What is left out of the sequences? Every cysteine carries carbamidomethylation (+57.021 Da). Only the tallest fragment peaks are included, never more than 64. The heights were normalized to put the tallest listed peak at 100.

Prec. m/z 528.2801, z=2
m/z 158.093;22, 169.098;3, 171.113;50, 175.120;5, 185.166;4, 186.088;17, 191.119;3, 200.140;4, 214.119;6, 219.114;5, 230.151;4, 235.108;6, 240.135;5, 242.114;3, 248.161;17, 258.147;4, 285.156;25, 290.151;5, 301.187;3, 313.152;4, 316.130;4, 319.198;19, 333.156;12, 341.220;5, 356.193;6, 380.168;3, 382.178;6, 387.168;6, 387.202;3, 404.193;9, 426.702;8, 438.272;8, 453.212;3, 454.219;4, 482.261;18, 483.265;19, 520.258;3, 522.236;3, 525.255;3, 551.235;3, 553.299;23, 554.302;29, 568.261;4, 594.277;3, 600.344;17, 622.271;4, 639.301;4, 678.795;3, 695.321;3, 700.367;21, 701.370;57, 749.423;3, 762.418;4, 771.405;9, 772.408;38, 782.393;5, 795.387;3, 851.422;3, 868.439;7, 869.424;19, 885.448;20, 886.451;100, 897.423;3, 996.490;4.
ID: AVNAFAYATK
Certainty: 99%
Modifications: none | Matched intensity: 35% | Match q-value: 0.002 | Termini: one end was not made by the enzyme | Residues whose order the peaks leave open: A1-V2, T9-K10
Fragment ions: 171.113 -> b2, 230.151 -> y2-H2O, 248.161 -> y2, 285.156 -> b3, 290.151 -> AFA internal, 301.187 -> y3-H2O, 319.198 -> y3, 333.156 -> NAF internal, 356.193 -> b4, 382.178 -> FAY internal, 404.193 -> NAFA internal, 453.212 -> AFAY internal, 482.261 -> y4, 553.299 -> y5, 700.367 -> y6, 771.405 -> y7, 885.448 -> y8

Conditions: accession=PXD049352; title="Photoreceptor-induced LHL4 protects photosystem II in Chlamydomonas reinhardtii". The origin of the sample is Chlamydomonas reinhardtii. Proteolysis: trypsin. Spectrometer: Orbitrap Exploris 480.